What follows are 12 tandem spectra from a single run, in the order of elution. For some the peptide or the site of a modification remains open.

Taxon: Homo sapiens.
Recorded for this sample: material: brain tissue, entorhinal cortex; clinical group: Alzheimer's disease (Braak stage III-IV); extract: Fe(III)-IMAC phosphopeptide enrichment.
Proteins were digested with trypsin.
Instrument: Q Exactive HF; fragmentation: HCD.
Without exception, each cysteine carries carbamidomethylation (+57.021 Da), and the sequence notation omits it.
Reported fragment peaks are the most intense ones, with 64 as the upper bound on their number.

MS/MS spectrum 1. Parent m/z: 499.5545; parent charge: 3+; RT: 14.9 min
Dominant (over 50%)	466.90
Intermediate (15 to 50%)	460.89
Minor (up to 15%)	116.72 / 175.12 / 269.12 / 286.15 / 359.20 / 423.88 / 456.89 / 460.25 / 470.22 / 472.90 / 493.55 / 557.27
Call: ERPS(+79.97)SREDTPSR, 0.45; ERPSS(+79.97)REDTPSR, 0.40
The fragments leave the site open.
Measured neutral mass: 1495.642 Da
Assigned peaks under the best match:
- 175.12: y1
- 359.20: y3
- 460.25: y4
- 286.15: b2
- 557.27: y5-H2O
- 269.12: b2-NH3
- 470.22: b8-H3PO4(2+)
- 466.90: p-H3PO4(3+)
- 493.55: p-H2O(3+)

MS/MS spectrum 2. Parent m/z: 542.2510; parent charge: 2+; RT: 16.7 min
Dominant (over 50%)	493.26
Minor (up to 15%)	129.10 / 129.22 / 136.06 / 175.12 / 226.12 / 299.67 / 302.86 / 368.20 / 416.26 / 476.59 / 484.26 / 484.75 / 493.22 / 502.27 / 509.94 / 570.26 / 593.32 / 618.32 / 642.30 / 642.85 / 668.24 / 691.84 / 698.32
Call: RAAS(+79.97)SDQLR, 0.95
PTMs: phosphorylation on S4 | Chemical formula: C39H71N16O18P | Bond coverage: 3 of 8 | Measured neutral mass: 1082.487 Da | Order taken from the database: R1-S4, S5-D6, Q7-L8
Assigned peaks:
- 175.12: y1
- 416.26: y3
- 618.32: y5
- 668.24: b6
- 368.20: b4-H3PO4
- 570.26: b6-H3PO4
- 698.32: b7-H3PO4
- 493.26: p-H3PO4(2+)

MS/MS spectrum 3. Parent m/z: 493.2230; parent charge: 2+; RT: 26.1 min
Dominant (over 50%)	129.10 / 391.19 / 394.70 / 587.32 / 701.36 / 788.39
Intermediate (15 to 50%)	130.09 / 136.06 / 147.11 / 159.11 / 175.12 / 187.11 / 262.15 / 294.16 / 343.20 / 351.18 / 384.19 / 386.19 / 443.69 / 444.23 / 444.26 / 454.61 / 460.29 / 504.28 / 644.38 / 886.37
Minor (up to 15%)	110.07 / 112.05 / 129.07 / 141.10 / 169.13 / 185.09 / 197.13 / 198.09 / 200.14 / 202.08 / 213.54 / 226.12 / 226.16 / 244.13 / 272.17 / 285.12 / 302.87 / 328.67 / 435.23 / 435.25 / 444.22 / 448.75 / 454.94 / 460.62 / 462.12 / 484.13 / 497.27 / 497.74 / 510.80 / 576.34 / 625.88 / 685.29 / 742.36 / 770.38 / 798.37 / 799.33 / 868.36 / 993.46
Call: VSNT(+79.97)LESR, 0.99
PTMs: phosphorylation on T4 | Chemical formula: C36H65N12O18P | Bond coverage: 7 of 7 | Measured neutral mass: 984.431 Da | Order taken from the database: none
Assigned peaks:
- 175.12: y1
- 262.15: y2
- 391.19: y3
- 504.28: y4
- 685.29: y5
- 799.33: y6
- 886.37: y7
- 443.69: y7(2+)
- 187.11: b2
- 244.13: y4-NH3(2+)
- 587.32: y5-H3PO4
- 294.16: y5-H3PO4(2+)
- 701.36: y6-H3PO4
- 351.18: y6-H3PO4(2+)
- 788.39: y7-H3PO4
- 868.36: y7-H2O
- 394.70: y7-H3PO4(2+)
- 384.19: b4-H3PO4
- 497.27: b5-H3PO4
- 159.11: a2
- 444.23: p-H3PO4(2+)
- 202.08: int. SN

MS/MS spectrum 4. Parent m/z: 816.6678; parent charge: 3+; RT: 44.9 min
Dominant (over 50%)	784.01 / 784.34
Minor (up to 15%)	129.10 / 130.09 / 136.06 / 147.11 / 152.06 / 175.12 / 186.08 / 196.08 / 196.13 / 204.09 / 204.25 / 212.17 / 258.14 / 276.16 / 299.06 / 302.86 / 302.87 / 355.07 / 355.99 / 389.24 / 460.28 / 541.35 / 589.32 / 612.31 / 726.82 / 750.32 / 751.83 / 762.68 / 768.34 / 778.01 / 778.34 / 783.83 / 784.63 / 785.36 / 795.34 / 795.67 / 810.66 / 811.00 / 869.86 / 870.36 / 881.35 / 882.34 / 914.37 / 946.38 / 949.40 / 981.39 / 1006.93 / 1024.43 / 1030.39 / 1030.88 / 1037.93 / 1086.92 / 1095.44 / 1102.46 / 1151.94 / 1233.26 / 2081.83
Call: RESVAS(+79.97)GDDRAEEDM(+15.99)DEAIEK, 0.50; RES(+79.97)VASGDDRAEEDM(+15.99)DEAIEK, 0.40
The fragments leave the site open.
Measured neutral mass: 2446.982 Da
Assigned peaks under the best match:
- 147.11: y1
- 276.16: y2
- 389.24: y3
- 460.28: y4
- 589.32: y5
- 1095.44: y9
- 783.83: y13(2+)
- 869.86: y15(2+)
- 882.34: b8
- 1030.39: b18(2+)
- 1086.92: b19(2+)
- 129.10: y1-H2O
- 130.09: y1-NH3
- 258.14: y2-H2O
- 751.83: y13-CH4SO(2+)
- 612.31: b6-H3PO4
- 750.32: b14-H3PO4(2+)
- 881.35: b16-H3PO4(2+)
- 981.39: b18-H3PO4(2+)
- 1037.93: b19-H3PO4(2+)
- 1102.46: b20-H3PO4(2+)
- 784.01: p-H3PO4(3+)
- 795.34: p-CH4SO(3+)
- 810.66: p-H2O(3+)
- 811.00: p-NH3(3+)
- 784.34: p-H3PO4(3+) iso1
- 795.67: p-CH4SO(3+) iso1
- 870.36: y15(2+) iso1
- 1030.88: b18(2+) iso1

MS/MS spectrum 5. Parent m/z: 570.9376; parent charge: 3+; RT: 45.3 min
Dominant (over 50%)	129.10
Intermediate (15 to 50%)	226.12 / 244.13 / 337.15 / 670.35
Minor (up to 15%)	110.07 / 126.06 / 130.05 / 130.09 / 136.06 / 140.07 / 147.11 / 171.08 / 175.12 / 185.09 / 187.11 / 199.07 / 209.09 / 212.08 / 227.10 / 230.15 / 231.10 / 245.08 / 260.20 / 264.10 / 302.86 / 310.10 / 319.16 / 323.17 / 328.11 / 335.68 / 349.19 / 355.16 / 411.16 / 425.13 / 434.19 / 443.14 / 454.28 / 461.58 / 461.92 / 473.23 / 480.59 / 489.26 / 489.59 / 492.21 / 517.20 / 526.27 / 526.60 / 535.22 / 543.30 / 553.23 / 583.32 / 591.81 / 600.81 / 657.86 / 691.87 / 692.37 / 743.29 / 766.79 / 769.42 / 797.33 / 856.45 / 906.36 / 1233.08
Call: ETS(+79.97)LDTKSVSEGHLK, 0.98
PTMs: phosphorylation on S3 | Chemical formula: C68H116N19O30P | Bond coverage: 10 of 14 | Measured neutral mass: 1709.791 Da | Order taken from the database: E1-T2, S3-L4, T6-K7, G12-H13
Assigned peaks:
- 147.11: y1
- 260.20: y2
- 454.28: y4
- 583.32: y5
- 670.35: y6
- 335.68: y6(2+)
- 769.42: y7
- 856.45: y8
- 543.30: y10(2+)
- 600.81: y11(2+)
- 231.10: b2
- 129.10: y1-H2O
- 130.09: y1-NH3
- 591.81: y11-H2O(2+)
- 691.87: y13-H3PO4(2+)
- 110.07: imm. H
- 692.37: y13-H3PO4(2+) iso1

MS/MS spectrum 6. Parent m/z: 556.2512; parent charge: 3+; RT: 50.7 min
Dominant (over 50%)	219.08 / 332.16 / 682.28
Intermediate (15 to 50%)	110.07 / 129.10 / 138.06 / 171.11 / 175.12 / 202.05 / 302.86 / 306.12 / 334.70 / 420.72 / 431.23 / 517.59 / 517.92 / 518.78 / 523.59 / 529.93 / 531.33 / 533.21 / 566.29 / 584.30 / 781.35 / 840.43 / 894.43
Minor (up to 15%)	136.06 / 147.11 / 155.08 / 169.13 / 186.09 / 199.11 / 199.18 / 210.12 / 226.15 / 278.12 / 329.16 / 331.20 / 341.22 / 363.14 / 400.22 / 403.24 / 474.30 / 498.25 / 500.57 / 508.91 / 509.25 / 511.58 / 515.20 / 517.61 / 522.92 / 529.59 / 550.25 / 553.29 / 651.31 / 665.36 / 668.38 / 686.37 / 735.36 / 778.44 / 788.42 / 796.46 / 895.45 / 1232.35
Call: (-17.03)-QGHGTS(+79.97)PVGDHGSLVR, 0.98
PTMs: cyclisation to pyroglutamate on the N-terminus and phosphorylation on S6 | Chemical formula: C66H104N23O26P | Bond coverage: 8 of 15 | Measured neutral mass: 1665.732 Da | Order taken from the database: Q1-H3, T5-S6, P7-V8, G9-D10, S13-V15
Assigned peaks:
- 175.12: y1
- 474.30: y4
- 531.33: y5
- 668.38: y6
- 334.70: y6(2+)
- 840.43: y8
- 420.72: y8(2+)
- 518.78: y10(2+)
- 306.12: b3
- 363.14: b4
- 553.29: y11-H3PO4(2+)
- 533.21: b6-H3PO4
- 278.12: a3
- 523.59: p-H3PO4(3+)
- 550.25: p-H2O(3+)
- 110.07: imm. H

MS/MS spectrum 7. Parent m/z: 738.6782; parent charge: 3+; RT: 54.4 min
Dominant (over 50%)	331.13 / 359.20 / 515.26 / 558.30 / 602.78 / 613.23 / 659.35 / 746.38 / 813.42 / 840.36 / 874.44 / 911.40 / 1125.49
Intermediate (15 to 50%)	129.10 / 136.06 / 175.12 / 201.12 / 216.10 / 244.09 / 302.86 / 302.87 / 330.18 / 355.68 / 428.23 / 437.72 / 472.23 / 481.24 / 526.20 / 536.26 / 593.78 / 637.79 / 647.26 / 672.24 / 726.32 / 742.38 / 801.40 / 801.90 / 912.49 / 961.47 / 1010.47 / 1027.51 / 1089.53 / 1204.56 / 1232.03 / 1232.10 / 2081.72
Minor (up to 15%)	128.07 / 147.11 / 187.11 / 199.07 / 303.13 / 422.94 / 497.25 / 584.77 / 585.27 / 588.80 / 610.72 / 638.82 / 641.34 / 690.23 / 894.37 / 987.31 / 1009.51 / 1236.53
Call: RQSSVTSQSQDVANLSS(+79.97)PSR, 0.95
PTMs: phosphorylation on S17 | Chemical formula: C84H145N30O38P | Bond coverage: 14 of 19 | Measured neutral mass: 2213.013 Da | Order taken from the database: R1-V5, P18-S19
Assigned peaks:
- 175.12: y1
- 359.20: y3
- 526.20: y4
- 613.23: y5
- 726.32: y6
- 840.36: y7
- 911.40: y8
- 1010.47: y9
- 1125.49: y10
- 558.30: b5
- 659.35: b6
- 330.18: b6(2+)
- 746.38: b7
- 874.44: b8
- 437.72: b8(2+)
- 961.47: b9
- 481.24: b9(2+)
- 1089.53: b10
- 1204.56: b11
- 602.78: b11(2+)
- 801.40: b15(2+)
- 428.23: y4-H3PO4
- 515.26: y5-H3PO4
- 742.38: y7-H3PO4
- 813.42: y8-H3PO4
- 894.37: y8-NH3
- 912.49: y9-H3PO4
- 1027.51: y10-H3PO4
- 1236.53: y11-NH3
- 641.34: b6-H2O
- 472.23: b9-H2O(2+)
- 536.26: b10-H2O(2+)
- 593.78: b11-H2O(2+)
- 187.11: int. SV
- 201.12: int. VT
- 216.10: int. QS
- 244.09: int. QD
- 303.13: int. QSS
- 331.13: int. SQD
- 801.90: b15(2+) iso1

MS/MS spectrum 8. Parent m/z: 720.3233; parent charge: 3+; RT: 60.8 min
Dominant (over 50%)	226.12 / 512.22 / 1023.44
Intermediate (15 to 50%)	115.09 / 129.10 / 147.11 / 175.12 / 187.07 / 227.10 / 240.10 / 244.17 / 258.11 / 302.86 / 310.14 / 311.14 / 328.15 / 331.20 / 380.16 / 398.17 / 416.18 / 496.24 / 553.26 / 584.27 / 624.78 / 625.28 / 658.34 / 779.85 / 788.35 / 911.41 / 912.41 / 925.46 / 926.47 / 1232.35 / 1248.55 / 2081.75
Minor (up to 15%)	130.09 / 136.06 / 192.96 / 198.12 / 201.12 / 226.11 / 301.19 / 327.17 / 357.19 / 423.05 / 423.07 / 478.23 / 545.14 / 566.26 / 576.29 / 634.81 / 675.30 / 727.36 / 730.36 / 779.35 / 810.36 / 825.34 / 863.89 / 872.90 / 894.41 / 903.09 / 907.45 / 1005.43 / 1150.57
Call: EGAASPAPETPQPTS(+79.97)PETSPK, 0.99
PTMs: phosphorylation on S15 | Chemical formula: C88H140N23O38P | Bond coverage: 12 of 20 | Measured neutral mass: 2157.948 Da | Order taken from the database: E1-G2, A4-S5, P6-A7, P8-E9, P11-Q12, P13-T14, P16-T18
Assigned peaks:
- 147.11: y1
- 244.17: y2
- 331.20: y3
- 658.34: y6
- 825.34: y7
- 1023.44: y9
- 512.22: y9(2+)
- 1248.55: y11
- 624.78: y11(2+)
- 675.30: y12(2+)
- 788.35: y14(2+)
- 187.07: b2
- 258.11: b3
- 416.18: b5
- 584.27: b7
- 810.36: b9
- 911.41: b10
- 129.10: y1-H2O
- 130.09: y1-NH3
- 727.36: y7-H3PO4
- 925.46: y9-H3PO4
- 1005.43: y9-H2O
- 1150.57: y11-H3PO4
- 779.35: y14-H2O(2+)
- 863.89: y16-NH3(2+)
- 240.10: b3-H2O
- 311.14: b4-H2O
- 398.17: b5-H2O
- 566.26: b7-H2O
- 198.12: int. PQ-CO
- 226.12: int. PQ
- 227.10: int. PE
- 310.14: int. PET-H2O
- 327.17: int. TPQ
- 328.15: int. PET
- 496.24: int. PAPET
- 553.26: int. PETPQ
- 625.28: y11(2+) iso1
- 779.85: y14-H2O(2+) iso1
- 912.41: b10 iso1
- 926.47: y9-H3PO4 iso1

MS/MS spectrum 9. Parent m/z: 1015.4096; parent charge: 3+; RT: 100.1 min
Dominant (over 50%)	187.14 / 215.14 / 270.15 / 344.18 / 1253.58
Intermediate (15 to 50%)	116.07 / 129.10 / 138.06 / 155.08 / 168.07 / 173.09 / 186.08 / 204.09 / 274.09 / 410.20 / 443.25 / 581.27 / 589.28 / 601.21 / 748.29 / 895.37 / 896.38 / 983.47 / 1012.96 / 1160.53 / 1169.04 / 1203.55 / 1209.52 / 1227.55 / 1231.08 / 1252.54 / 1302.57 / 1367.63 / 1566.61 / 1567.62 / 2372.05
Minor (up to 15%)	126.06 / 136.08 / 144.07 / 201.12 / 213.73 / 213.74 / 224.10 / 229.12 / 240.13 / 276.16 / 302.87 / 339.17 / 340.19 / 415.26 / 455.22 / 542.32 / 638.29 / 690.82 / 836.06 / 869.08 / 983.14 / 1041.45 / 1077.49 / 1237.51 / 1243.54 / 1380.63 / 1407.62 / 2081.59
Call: NSHELGPCPEDGSDAPLEDSTADAAAS(+79.97)PGP, 0.80; NSHELGPCPEDGSDAPLEDS(+79.97)TADAAASPGP, 0.05; other, 0.15
The fragments leave the site open.
Measured neutral mass: 3043.207 Da
Assigned peaks under the best match:
- 116.07: y1
- 173.09: y2
- 270.15: y3
- 581.27: b5
- 638.29: b6
- 895.37: b8
- 748.29: b14(2+)
- 1566.61: b15
- 155.08: y2-H2O
- 339.17: y4-H3PO4
- 410.20: y5-H3PO4
- 1041.45: y12-H3PO4
- 1380.63: y15-H3PO4
- 1567.62: b15 iso1

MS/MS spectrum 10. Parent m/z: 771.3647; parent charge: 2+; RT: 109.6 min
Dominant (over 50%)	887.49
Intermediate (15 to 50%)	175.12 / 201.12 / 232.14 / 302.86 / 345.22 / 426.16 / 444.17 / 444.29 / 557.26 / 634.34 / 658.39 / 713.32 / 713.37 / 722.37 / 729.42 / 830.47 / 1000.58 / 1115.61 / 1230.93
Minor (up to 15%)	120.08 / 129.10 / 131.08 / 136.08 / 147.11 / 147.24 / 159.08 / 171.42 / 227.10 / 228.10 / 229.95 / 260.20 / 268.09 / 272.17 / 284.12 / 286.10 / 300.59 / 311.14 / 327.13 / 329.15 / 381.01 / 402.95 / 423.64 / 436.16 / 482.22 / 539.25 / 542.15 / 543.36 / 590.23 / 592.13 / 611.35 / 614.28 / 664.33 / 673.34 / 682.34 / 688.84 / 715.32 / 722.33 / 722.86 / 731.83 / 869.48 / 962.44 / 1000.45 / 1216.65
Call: SAS(+79.97)TDLGTADVVLGR, 0.90; S(+79.97)ASTDLGTADVVLGR, 0.05
The fragments leave the site open.
PTMs: phosphorylation on S3 | Chemical formula: C60H105N18O27P | Bond coverage: 13 of 14 | Measured neutral mass: 1540.715 Da | Order taken from the database: S1-A2
Assigned peaks under the best match:
- 175.12: y1
- 232.14: y2
- 345.22: y3
- 444.29: y4
- 543.36: y5
- 658.39: y6
- 729.42: y7
- 830.47: y8
- 887.49: y9
- 1000.58: y10
- 1115.61: y11
- 1216.65: y12
- 159.08: b2
- 542.15: b5
- 869.48: y9-H2O
- 228.10: b3-H3PO4
- 329.15: b4-H3PO4
- 444.17: b5-H3PO4
- 557.26: b6-H3PO4
- 614.28: b7-H3PO4
- 715.32: b8-H3PO4
- 1000.45: b11-H3PO4
- 131.08: a2
- 722.37: p-H3PO4(2+)

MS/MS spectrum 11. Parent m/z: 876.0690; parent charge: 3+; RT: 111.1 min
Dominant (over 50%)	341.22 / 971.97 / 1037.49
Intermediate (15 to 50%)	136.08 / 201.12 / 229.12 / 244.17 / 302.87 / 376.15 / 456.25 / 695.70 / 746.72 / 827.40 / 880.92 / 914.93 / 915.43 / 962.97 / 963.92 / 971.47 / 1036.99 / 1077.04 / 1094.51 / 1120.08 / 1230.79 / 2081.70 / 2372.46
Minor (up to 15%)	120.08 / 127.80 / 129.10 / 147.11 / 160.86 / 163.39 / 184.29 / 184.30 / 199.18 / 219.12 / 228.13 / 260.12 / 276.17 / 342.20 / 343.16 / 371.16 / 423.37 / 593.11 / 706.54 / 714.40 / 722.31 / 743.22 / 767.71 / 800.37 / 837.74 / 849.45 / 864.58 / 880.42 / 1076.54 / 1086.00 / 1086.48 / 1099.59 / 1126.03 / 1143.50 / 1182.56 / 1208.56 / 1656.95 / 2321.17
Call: LDLNMLS(+79.97)DSENSQHLELHEPPK, 0.85; LDLNMLSDSENS(+79.97)QHLELHEPPK, 0.10
The fragments leave the site open.
PTMs: phosphorylation on S7 | Chemical formula: C108H173N30O42PS | Bond coverage: 10 of 21 | Measured neutral mass: 2625.185 Da | Order taken from the database: L1-D2, M5-L6, D8-Q13, H14-L15, E16-E19
Assigned peaks under the best match:
- 147.11: y1
- 244.17: y2
- 341.22: y3
- 849.45: y7
- 1099.59: y9
- 880.42: y15(2+)
- 963.92: y16(2+)
- 229.12: b2
- 342.20: b3
- 456.25: b4
- 1143.50: b19(2+)
- 129.10: y1-H2O
- 914.93: y16-H3PO4(2+)
- 971.47: y17-H3PO4(2+)
- 1036.99: y18-H3PO4(2+)
- 201.12: a2
- 343.16: int. DLN
- 880.92: y15(2+) iso1
- 915.43: y16-H3PO4(2+) iso1

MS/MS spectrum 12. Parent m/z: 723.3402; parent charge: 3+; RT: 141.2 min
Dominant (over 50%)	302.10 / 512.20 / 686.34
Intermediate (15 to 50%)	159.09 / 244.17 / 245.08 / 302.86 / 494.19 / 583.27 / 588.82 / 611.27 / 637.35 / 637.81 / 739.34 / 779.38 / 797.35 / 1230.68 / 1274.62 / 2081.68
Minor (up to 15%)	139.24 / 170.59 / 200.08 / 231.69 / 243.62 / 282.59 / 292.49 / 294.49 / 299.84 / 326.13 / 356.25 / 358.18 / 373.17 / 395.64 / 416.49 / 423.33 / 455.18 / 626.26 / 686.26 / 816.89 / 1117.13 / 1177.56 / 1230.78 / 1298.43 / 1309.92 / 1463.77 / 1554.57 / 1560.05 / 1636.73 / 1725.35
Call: (-17.03)-QVDEGVWPPPNNLLSQS(+79.97)PK, 0.85; (-17.03)-QVDEGVWPPPNNLLS(+79.97)QSPK, 0.15
The fragments leave the site open.
PTMs: cyclisation to pyroglutamate on the N-terminus and phosphorylation on S17 | Chemical formula: C94H143N24O33P | Bond coverage: 10 of 18 | Measured neutral mass: 2166.999 Da | Order taken from the database: Q1-D3, P10-L13, S15-S17, P18-K19
Assigned peaks under the best match:
- 244.17: y2
- 626.26: y5
- 739.34: y6
- 1177.56: y10
- 1274.62: y11
- 637.81: y11(2+)
- 686.34: y12(2+)
- 779.38: y13(2+)
- 326.13: b3
- 455.18: b4
- 512.20: b5
- 611.27: b6
- 797.35: b7
- 588.82: y11-H3PO4(2+)
- 637.35: y12-H3PO4(2+)
- 494.19: b5-H2O
- 583.27: a6
- 245.08: int. DE
- 302.10: int. DEG
- 159.09: imm. W